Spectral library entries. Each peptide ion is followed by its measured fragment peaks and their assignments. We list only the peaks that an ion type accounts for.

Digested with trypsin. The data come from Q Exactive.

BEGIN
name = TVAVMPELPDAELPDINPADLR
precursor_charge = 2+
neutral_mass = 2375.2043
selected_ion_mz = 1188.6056
 m/z (Th)    I(rel)       Ion
  143.117        92 internal VA-CO
  171.112        95 internal VA
  173.128       186      a(2)
  175.118       136      y(1)
  201.123       350      b(2)
  227.102       330 internal PE
  272.161       235      b(3)
  288.205       119      y(2)
  340.188       215 internal PEL
  343.234       181      a(4)
  353.219       108  b(4)-H2O
  358.143        65 internal MPE
  371.228       795      b(4)
  413.165        79 internal PDAE
  471.225        93 internal MPEL
  474.273        88      a(5)
  484.257       241  b(5)-H2O
  502.268       193      b(5)
  526.251       146 internal PDAEL
  571.319       276      y(5)
  685.358       131      y(6)
  798.444       220      y(7)
  823.434        92  b(8)-H2O
  841.445        84      b(8)
  937.973        80   y(17)++
 1010.522       778      y(9)
 1123.607       257     y(10)
 1252.642        94     y(11)
 1323.688       172     y(12)
 1535.764       999     y(14)
 1648.848       109     y(15)
 1874.946       421     y(17)
END
ID confidence: very high, 99%

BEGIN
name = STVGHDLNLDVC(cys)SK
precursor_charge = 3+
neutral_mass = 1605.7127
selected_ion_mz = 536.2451
 m/z (Th)    I(rel)       Ion
  110.071       505    imm. H
  129.102       623  y(1)-H2O
  130.086       108  y(1)-NH3
  147.112       241      y(1)
  161.091       999      a(2)
  171.076       187  b(2)-H2O
  173.127       148 internal TV-CO
  187.107       234 internal DV-CO
  189.086       745      b(2)
  195.087       372 internal GH
  201.123       111 internal TV
  215.103       143 internal DV
  216.134       109  y(2)-H2O
  234.145       372      y(2)
  409.182       257 internal VGHD
  423.197        82 internal GHDL
  456.156       834      y(3)
  555.224       838      y(4)
  597.263       167      b(6)
  631.775        81   y(10)++
  670.253       674      y(5)
  710.345        98      b(7)
  783.338       179      y(6)
  824.388       497      b(8)
  880.345       110  y(7)-NH3
  897.377       228      y(7)
 1010.469       125      y(8)
 1108.453        80  y(9)-NH3
 1125.487       255      y(9)
END
ID confidence: high, 90%